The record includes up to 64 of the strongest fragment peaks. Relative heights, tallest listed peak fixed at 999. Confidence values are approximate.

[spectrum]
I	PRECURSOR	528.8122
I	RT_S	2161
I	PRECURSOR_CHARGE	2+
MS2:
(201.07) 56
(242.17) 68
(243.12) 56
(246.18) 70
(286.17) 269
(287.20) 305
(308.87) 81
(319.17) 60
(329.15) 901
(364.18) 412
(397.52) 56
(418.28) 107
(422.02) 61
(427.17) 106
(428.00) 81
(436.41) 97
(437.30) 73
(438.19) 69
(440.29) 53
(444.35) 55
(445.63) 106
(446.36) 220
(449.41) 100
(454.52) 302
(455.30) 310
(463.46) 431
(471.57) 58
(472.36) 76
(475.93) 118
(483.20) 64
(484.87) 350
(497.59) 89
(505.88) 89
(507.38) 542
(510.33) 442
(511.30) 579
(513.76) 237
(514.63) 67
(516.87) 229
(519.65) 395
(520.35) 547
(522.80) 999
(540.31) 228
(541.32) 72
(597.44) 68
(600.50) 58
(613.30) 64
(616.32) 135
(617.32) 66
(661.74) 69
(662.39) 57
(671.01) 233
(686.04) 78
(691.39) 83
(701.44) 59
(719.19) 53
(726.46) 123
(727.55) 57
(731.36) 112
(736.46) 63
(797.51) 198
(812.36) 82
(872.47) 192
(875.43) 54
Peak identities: y4 = 444.35, y5 +R = 600.50, y6 +T = 701.44, y8 +GN = 872.47, y9(2+) +A = 472.36, b6 = 613.30, b7 +I = 726.46, b8 +A = 797.51, b5-17 = 440.29, b9(2+) or y9-18(2+) = 463.46, prec-18(2+) = 519.65, b7+i = 727.55
Candidate peptides:
1. LAGNTRIAQL - 99%
Formula: C45H81N15O14 | Monoisotopic mass: 1055.6087 Da | Share of listed intensity explained: 15% | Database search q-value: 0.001 | Taxon: Homo sapiens | Termini: one end was not made by the enzyme | Stretches of unproven order: G3-N4, Q9-L10

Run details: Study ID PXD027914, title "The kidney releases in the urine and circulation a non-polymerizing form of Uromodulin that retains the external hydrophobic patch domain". The sample was taken from Homo sapiens. The study asks whether a non-polymerizing form of uromodulin that keeps the external hydrophobic patch (THP+EHP) exists in urine and serum. Uromodulin was immunoprecipitated from human urine (after removing polymerizing THP) or from serum and digested with trypsin or chymotrypsin to map its C terminus by LC-MS/MS with different fragmentation modes. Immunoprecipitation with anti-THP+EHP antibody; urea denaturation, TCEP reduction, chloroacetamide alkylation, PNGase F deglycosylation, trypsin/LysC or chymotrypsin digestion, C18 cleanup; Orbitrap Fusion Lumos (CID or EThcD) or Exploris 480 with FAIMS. Conditions of this sample: method: Orbitrap Fusion Lumos, chymotrypsin digest, CID. Peptides were produced with chymotrypsin as the protease. Fragmentation was done with CID. Fragment masses are of low resolution, good to about 0.5 m/z.